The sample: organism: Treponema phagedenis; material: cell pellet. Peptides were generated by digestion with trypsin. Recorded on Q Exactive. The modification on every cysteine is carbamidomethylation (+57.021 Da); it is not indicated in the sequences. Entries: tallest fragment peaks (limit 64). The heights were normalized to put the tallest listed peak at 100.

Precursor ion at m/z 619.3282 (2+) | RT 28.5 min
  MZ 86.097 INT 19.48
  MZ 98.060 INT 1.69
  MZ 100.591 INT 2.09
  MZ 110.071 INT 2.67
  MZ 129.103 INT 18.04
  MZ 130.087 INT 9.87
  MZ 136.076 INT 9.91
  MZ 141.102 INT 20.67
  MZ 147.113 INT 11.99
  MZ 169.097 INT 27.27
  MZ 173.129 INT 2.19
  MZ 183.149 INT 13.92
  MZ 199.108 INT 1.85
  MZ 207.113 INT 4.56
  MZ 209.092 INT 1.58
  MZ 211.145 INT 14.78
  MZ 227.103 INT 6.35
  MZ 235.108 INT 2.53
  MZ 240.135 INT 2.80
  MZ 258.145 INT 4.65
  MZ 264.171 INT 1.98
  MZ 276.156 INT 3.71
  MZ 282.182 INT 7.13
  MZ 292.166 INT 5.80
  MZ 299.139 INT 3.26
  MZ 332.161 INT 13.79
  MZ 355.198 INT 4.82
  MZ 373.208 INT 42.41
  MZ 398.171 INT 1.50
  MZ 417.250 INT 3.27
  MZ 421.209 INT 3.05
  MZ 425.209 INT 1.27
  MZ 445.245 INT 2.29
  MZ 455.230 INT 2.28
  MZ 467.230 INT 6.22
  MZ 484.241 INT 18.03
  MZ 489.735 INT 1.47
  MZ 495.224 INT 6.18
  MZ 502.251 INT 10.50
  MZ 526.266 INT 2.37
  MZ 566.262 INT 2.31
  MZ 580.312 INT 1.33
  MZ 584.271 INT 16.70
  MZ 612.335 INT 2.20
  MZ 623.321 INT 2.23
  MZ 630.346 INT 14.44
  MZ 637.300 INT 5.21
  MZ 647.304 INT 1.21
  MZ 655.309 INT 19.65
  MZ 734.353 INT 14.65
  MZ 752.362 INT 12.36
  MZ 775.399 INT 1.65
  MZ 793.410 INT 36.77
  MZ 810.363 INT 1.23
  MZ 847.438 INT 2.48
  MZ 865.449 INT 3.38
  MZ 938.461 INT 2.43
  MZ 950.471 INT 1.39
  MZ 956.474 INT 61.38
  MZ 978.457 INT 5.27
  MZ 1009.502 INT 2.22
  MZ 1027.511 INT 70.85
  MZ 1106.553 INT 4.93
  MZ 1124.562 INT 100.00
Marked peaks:
147.113,y1+ +K
276.156,y2+ +E
373.208,y3+ +P
502.251,y4+ +E
630.346,y5+ +K
793.410,y6+ +Y
956.474,y7+ +Y
1027.511,y8+ +A
1124.562,y9+ +P
211.145,b2+ +LP
282.182,b3+ +A
445.245,b4+ +Y
865.449,b7+ +YKE
129.103,y1-H2O+
130.087,y1-NH3+
258.145,y2-H2O+
355.198,y3-H2O+
484.241,y4-H2O+
612.335,y5-H2O+
775.399,y6-H2O+
938.461,y7-H2O+
1009.502,y8-H2O+
1106.553,y9-H2O+
264.171,b3-H2O+
847.438,b7-H2O+
183.149,a2+
417.250,a4+
141.102,int PA-CO
169.097,int PA
199.108,int EP-CO
207.113,int AY-CO
209.092,int EP-H2O
227.103,int EP
235.108,int AY
292.166,int YK
332.161,int PAY
398.171,int AYY
421.209,int YKE
455.230,int YYK
495.224,int PAYY
526.266,int AYYK
584.271,int YYKE
623.321,int PAYYK
752.362,int PAYYKE
86.097,Imm-L/I
136.076,Imm-Y
Peptide call: LPAYYKEPEK - very high
Mass error: +2.3 ppm
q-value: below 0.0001
Protein match: Isoleucine--tRNA ligase (ileS, A0A0B7GSV4)
Protein positions: 278-287
Stretches of unproven order: none